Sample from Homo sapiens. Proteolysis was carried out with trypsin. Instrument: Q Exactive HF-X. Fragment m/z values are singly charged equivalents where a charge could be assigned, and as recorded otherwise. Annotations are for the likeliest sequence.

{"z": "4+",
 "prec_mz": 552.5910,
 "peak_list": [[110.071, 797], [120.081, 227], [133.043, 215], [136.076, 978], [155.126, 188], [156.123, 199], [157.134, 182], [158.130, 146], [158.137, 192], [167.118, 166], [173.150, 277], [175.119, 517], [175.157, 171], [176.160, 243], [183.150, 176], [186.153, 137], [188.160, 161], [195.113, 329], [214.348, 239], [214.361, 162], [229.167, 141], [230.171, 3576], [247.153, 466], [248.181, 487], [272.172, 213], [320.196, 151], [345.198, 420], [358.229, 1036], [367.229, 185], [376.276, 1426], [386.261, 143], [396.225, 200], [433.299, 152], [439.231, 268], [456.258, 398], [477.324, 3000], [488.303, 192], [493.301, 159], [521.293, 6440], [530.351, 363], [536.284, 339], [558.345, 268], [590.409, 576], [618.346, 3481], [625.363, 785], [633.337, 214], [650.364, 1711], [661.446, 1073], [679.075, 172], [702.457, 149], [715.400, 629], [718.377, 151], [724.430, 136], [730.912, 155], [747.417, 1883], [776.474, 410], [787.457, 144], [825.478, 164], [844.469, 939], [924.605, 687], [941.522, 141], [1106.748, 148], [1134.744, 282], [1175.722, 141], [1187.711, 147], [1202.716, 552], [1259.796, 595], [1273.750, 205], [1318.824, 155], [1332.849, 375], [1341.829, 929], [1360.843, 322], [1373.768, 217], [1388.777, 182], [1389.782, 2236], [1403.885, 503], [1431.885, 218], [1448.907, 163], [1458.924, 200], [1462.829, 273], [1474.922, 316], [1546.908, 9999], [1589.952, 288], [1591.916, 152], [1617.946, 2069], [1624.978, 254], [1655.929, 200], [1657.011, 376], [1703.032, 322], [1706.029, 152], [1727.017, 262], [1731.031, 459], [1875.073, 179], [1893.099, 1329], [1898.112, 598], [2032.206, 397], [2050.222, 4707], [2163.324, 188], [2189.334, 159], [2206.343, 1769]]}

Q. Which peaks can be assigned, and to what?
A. 230.171 is intact tag, 345.198 is b(1), 376.276 is y(1), 477.324 is y(2), 558.345 is internal-AK[TMT6plex]E, 590.409 is y(3), 661.446 is y(4), 702.457 is b(2), 776.474 is y(5), 1259.796 is b(5), 1332.849 is a(6), 1360.843 is b(6), 1403.885 is a(7), 1431.885 is b(7), 1546.908 is b(8), 1589.952 is a(9), 1617.946 is b(9), 1703.032 is a(10), 1731.031 is b(10)

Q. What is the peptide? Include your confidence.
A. [TMT6plex]-DK[TMT6plex]AK[TMT6plex]ETADAITK[TMT6plex], 0.99

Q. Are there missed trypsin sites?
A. 2 left uncut: after K2 and K4.